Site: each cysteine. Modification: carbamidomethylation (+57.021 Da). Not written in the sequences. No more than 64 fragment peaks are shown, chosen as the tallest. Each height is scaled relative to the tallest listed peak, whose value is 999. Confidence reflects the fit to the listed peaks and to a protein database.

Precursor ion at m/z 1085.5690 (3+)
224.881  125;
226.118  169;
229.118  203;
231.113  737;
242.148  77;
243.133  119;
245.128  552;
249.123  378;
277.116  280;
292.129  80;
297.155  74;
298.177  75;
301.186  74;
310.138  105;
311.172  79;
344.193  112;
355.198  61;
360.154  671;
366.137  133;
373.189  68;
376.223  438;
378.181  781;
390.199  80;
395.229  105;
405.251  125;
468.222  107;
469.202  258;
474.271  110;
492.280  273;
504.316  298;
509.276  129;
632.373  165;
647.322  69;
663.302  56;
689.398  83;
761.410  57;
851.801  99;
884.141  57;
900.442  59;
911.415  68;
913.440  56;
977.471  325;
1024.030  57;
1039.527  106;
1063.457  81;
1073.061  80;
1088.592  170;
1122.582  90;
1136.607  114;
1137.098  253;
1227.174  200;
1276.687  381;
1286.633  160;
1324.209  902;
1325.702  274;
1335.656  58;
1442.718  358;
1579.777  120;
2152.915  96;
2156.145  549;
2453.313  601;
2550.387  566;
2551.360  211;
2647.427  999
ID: FTFPDPPPLSPPVLGLHGVTFGYEGQKPLF (confidence 0.90)
Modifications: none | Bond coverage: 12 of 29 | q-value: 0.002 | Neutral mass: 3253.685 Da
Annotation: 376.223 [y3], 504.316 [y4], 632.373 [y5], 689.398 [y6], 1286.633 [y11], 1442.718 [y13], 1579.777 [y14], 2156.145 [y20], 2453.313 [y23], 1227.174 [y23 2+], 2550.387 [y24], 2647.427 [y25], 1324.209 [y25 2+], 249.123 [b2], 231.113 [b2-H2O], 378.181 [b3-H2O], 245.128 [FP internal], 298.177 [PLS internal], 310.138 [PDP internal], 360.154 [FPD internal], 395.229 [PPLS internal], 405.251 [PPPL internal], 492.280 [PPPLS internal]

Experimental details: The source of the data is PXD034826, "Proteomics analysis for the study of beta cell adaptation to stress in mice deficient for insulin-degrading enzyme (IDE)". Organism: Mus musculus. Experimental condition: strain: NOD; material: pancreatic islets. Protease used: trypsin. Instrument used: timsTOF. Peaks come from MaxQuant's processed lists, in which most multiply charged fragments are given as 1+.